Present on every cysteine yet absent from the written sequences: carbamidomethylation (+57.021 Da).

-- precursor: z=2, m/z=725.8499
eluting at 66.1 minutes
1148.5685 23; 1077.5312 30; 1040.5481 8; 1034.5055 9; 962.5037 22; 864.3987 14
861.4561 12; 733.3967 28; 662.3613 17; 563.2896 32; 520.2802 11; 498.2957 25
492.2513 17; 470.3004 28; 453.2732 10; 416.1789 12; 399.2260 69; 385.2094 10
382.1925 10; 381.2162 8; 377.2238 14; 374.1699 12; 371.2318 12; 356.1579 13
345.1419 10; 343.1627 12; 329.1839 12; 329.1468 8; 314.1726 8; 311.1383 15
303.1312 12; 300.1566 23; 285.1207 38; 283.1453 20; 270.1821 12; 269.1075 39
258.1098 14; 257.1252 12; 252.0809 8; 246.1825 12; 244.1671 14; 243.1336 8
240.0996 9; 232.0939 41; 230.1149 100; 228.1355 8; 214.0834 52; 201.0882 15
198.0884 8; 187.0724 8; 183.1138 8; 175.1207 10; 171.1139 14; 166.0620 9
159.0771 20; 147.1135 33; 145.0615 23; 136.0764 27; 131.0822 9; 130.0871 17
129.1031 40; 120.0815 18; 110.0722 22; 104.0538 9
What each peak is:
104.05 immonium M
129.10 y1-H2O
130.09 y1-NH3
145.06 b2
147.11 y1
214.08 b3-H2O
230.11 int(SAA)
232.09 b3
246.18 y2
258.11 int(AAD)
285.12 b4-H2O
303.13 b4
345.14 int(DTQ)
356.16 b5-H2O
374.17 b5
377.22 y3
416.18 int(ADTQ)
492.25 y4
563.29 y5
662.36 y6
733.40 y7
861.46 y8
962.50 y9
1077.53 y10
1148.57 y11
Possible sequences:
- SGSAADTQAVADMVK: 99%
Modified residues: none; Calculated mass: 1449.6770 Da; Error: +5.7 ppm; Share of listed intensity explained: 52%; Bonds covered: 13 of 14; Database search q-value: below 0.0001; Protein match: Proteasome subunit beta (PRE3, A0A1D8PK85); Residues the ladder does not order: S1-G2

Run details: Organism: Candida albicans. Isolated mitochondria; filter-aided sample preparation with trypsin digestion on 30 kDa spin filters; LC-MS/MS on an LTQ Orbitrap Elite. Proteolysis was carried out with trypsin. The instrument was LTQ Orbitrap Elite, and the fragmentation method was HCD.